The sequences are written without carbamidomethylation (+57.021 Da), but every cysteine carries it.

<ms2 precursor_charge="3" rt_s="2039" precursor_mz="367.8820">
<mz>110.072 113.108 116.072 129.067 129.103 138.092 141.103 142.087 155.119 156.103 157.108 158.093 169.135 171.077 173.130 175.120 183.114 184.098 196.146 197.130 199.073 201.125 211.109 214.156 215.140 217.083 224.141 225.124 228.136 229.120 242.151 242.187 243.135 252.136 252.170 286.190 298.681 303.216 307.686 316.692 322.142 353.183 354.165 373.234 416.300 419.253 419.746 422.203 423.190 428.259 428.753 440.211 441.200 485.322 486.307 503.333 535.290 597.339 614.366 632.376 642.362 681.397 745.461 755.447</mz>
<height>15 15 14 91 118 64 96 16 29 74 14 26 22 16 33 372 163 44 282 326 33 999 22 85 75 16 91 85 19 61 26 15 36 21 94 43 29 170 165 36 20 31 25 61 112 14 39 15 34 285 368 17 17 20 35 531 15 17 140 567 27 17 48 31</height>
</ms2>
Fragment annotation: 157.11 -> y1-18, 158.09 -> y1-17, 175.12 -> y1, 199.07 -> ES-18 internal, 201.13 -> a2, 211.11 -> b2-18, 214.16 -> LQ-28 internal, 215.14 -> IE-28 internal, 217.08 -> ES internal, 225.12 -> IE-18 internal, 229.12 -> b2, 242.15 -> LQ internal, 242.19 -> LK internal, 243.14 -> IE internal, 252.17 -> y4(2+), 286.19 -> y2-17, 303.22 -> y2, 307.69 -> y5-18(2+), 316.69 -> y5(2+), 373.23 -> y6(2+), 416.30 -> y3, 428.26 -> y7-18(2+), 428.75 -> y7-17(2+), 485.32 -> y4-18, 486.31 -> y4-17, 503.33 -> y4, 614.37 -> y5-18, 632.38 -> y5, 745.46 -> y6
Proposed peptide: DLQIESLKR [confident]
Calculated mass: 1100.6190 Da | Mass error: +4.7 ppm | Share of listed intensity explained: 71% | Bonds covered: 7 of 8 | Protein: Huntingtin-interacting protein 1-related protein (HIP1R, O75146) | Protein positions: 353-361 | Species: Homo sapiens

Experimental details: Sample: Homo sapiens. Protein cleavage by trypsin. The fragments were produced by HCD.